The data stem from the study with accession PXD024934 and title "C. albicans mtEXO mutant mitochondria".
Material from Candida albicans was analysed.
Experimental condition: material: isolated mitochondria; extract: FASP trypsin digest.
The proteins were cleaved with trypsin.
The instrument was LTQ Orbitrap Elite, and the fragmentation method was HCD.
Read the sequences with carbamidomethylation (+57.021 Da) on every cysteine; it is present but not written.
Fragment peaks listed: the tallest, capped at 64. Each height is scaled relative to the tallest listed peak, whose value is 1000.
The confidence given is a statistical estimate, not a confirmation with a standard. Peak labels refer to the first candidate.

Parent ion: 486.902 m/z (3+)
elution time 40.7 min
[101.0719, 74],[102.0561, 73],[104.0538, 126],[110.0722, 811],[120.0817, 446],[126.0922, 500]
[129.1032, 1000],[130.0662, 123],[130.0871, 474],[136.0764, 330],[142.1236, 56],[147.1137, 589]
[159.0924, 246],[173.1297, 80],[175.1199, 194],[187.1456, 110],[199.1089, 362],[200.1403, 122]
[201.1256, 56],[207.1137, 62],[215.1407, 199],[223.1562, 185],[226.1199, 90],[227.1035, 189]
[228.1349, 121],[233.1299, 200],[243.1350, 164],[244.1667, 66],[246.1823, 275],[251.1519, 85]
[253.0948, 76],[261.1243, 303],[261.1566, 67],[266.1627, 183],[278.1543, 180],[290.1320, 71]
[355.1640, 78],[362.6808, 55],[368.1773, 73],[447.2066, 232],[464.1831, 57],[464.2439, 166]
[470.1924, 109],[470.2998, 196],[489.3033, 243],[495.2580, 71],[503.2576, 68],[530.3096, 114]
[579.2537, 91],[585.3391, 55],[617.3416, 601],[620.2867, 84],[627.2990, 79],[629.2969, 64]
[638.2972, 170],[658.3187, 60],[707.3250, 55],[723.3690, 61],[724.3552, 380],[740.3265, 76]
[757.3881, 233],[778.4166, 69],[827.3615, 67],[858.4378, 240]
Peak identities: {"101.0719": "immonium Q", "102.0561": "immonium E", "104.0538": "immonium M", "110.0722": "immonium H", "129.1032": "y1-18", "130.0871": "y1-17", "136.0764": "immonium Y", "147.1137": "y1", "159.0924": "immonium W", "199.1089": "a2", "227.1035": "b2", "278.1543": "y2", "355.1640": "b3", "362.6808": "y5(2+)", "368.1773": "b6(2+)", "447.2066": "y3-17", "470.1924": "b4", "495.2580": "y7(2+)", "627.2990": "y4", "707.3250": "y5-17", "724.3552": "y5"}
Top candidate: PEQDHKPYWMK
Estimated confidence: very strong, 99%
Elemental formula: C67H95N17O18S; Share of listed intensity explained: 46%; Bond coverage: 7 of 10; Taxon: Candida albicans; Measured neutral mass: 1457.684 Da